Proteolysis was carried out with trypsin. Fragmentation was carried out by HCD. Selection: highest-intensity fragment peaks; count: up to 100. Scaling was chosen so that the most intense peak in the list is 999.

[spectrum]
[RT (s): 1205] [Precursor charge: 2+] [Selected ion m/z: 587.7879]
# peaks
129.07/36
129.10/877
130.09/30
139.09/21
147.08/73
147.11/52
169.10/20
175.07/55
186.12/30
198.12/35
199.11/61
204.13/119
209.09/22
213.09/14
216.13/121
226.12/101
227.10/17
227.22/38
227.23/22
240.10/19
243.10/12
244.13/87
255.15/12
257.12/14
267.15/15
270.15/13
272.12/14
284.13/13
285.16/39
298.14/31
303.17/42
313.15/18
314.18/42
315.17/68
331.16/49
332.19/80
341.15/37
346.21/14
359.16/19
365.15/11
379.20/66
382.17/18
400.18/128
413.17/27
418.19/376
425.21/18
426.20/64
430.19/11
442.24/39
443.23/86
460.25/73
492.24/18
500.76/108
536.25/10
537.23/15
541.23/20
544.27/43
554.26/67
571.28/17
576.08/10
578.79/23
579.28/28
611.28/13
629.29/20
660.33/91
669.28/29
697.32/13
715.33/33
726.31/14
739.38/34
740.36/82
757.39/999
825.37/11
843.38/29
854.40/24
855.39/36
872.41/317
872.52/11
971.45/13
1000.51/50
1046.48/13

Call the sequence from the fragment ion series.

The neutral mass calculated from the precursor m/z 587.7879 and charge 2+ is 1173.561 Da.

y series, read from the C-terminus, starting from water plus a proton (19.018):
y1 147.11: +128.09 = K
y2 204.13: +57.02 = G
y3 332.19: +128.06 = Q
y4 460.25: +128.06 = Q
y6 660.33: +200.08 = a gap, perhaps A + E, or C + P
y7 757.39: +97.06 = P
y8 872.41: +115.02 = D
y9 1000.51: +128.10 = K
The whole peptide (MH+) lies 174.06 above the last y ion, matching a gap, perhaps A + C, or S + S

Start at 1.007 (a proton) and follow the b series from the N-terminus:
b2 175.07: +174.06 = a gap, perhaps A + C, or S + S
b3 303.17: +128.10 = K
b4 418.19: +115.02 = D
b ion 715.33: +297.14 = an unread stretch
b ion 843.38: +128.05 = Q
b ion 971.45: +128.07 = Q
The whole peptide (MH+ - H2O) lies 185.11 above the last b ion, matching a gap, perhaps G + K

Putting the steps together: [174.06 Da]KDP[200.08 Da]QQGK. This is not a full sequence.

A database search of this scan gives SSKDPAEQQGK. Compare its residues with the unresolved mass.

The gap of 174.06 is SS, calculated 174.064.
The gap of 200.08 is AE, calculated 200.080.
The peptide's calculated mass is 1173.563 Da.

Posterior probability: 0.99
Fragment matches: {"y1-H2O": 129.10, "y1-NH3": 130.09, "a2": 147.08, "y1": 147.11, "int(PA)": 169.10, "b2": 175.07, "y2-H2O": 186.12, "int(SK-H2O)": 198.12, "y2": 204.13, "int(DP)": 213.09, "int(SK)": 216.13, "int(KD)": 244.13, "int(QQ)": 257.12, "int(DPA)": 284.13, "b3-H2O": 285.16, "int(PAE)": 298.14, "b3": 303.17, "int(SKD-H2O)": 313.15, "y3-H2O": 314.18, "y3-NH3": 315.17, "int(SKD)": 331.16, "y3": 332.19, "y7^2": 379.20, "b4-H2O": 400.18, "int(DPAE)": 413.17, "b4": 418.19, "int(PAEQ)": 426.20, "y4-H2O": 442.24, "y4-NH3": 443.23, "y4": 460.25, "y9-NH3^2": 492.24, "y9^2": 500.76, "y10^2": 544.27, "int(PAEQQ)": 554.26, "y5-H2O": 571.28, "p-H2O^2": 578.79, "p-NH3^2": 579.28, "int(PAEQQG)": 611.28, "y6": 660.33, "b7-H2O": 697.32, "b7": 715.33, "y7-H2O": 739.38, "y7-NH3": 740.36, "y7": 757.39, "b8-H2O": 825.37, "b8": 843.38, "y8-H2O": 854.40, "y8-NH3": 855.39, "y8": 872.41, "b9": 971.45, "y9": 1000.51}